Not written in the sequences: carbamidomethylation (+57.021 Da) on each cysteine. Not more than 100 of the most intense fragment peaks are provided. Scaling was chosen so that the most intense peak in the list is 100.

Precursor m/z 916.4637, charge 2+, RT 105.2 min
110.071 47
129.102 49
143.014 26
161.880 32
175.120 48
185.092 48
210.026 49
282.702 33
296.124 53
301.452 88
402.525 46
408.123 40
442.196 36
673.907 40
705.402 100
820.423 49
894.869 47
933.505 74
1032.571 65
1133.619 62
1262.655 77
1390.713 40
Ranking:
1. SPEQQETVLDGNFIVR | very high, 99%
PTMs: none; Molecular formula: C79H126N22O28; Mass error: +0.9 ppm; Explained intensity: 57%; Bonds covered: 9 of 15; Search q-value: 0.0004; Neutral mass: 1830.913 Da; Order taken from the database: S1-P2, E3-Q4, G11-V15
Fragment ions:
175.120 → y1+
185.092 → b2+
296.124 → b3-H2O+
442.196 → b4+
705.402 → y6+
820.423 → y7+
933.505 → y8+
1032.571 → y9+
1133.619 → y10+
1262.655 → y11+
1390.713 → y12+

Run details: Organism(s): Sus scrofa domesticus. Enzyme used for proteolysis: trypsin. Spectra were acquired by HCD fragmentation; the instrument was Q Exactive HF.